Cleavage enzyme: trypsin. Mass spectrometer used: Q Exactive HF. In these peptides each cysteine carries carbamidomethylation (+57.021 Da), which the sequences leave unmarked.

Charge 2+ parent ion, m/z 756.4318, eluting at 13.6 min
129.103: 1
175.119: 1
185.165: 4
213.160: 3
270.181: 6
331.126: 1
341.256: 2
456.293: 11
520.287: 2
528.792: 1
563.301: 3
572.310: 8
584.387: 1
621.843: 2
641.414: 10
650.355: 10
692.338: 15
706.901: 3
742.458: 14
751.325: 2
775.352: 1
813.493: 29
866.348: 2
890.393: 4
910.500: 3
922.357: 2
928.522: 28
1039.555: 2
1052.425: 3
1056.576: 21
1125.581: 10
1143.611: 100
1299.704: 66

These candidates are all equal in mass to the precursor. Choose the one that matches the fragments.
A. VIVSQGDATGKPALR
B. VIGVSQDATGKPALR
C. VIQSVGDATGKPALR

B.

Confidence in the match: near certain, 99%
Fragment annotation:
- y1, 175.119
- a2, 185.165
- b2, 213.160
- b3, 270.181
- int(SQD), 331.126
- y4, 456.293
- b11^2+, 528.792
- y11-H2O^2+, 563.301
- y11^2+, 572.310
- y5, 584.387
- y12^2+, 621.843
- y6, 641.414
- y13^2+, 650.355
- y14^2+, 706.901
- y7, 742.458
- y8, 813.493
- y9, 928.522
- b11, 1056.576
- y11, 1143.611
- y13, 1299.704